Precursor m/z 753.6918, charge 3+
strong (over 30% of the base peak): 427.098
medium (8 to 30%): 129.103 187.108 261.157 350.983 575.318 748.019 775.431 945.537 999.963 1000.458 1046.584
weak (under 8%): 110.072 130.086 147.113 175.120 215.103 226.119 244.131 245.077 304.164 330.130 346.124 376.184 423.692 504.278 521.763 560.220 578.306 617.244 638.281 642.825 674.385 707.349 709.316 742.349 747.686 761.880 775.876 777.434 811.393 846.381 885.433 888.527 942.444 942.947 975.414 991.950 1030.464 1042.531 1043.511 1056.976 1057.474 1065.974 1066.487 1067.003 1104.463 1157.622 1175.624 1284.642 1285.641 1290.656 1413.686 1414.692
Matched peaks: 147.113 y1 | 261.157 y2 | 376.184 y3 | 638.281 y5 | 709.316 y6 | 846.381 y7 | 423.692 y7++ | 975.414 y8 | 1104.463 y9 | 1030.464 y17++ | 1065.974 y18++ | 1042.531 b9 | 521.763 b9++ | 578.306 b10++ | 1284.642 b11 | 642.825 b11++ | 1413.686 b12 | 707.349 b12++ | 775.876 b13++ | 811.393 b14++ | 942.444 b16++ | 999.963 b17++ | 1056.976 b18++ | 129.103 y1-H2O | 130.086 y1-NH3 | 244.131 y2-NH3 | 1057.474 y18-NH3++ | 747.686 precursor-H2O+++ | 748.019 precursor-NH3+++ | 110.072 H immonium | 942.947 b16++ 13C | 1000.458 b17++ 13C | 1285.641 b11 13C | 1414.692 b12 13C
Best candidate: KAADRLEEEIEEHAFDDNK
Est. probability: 99%
Cleavages seen: 11 of 18 | Protein: Transmembrane and coiled-coil domain-containing protein 3 (TMCO3, Q6UWJ1) | Species: Homo sapiens | Observed mass: 2258.054 Da | Residues whose order the peaks leave open: A3-E9, F15-D16

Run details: Species sampled: Homo sapiens. Digestion enzyme: trypsin. Fragmented using HCD.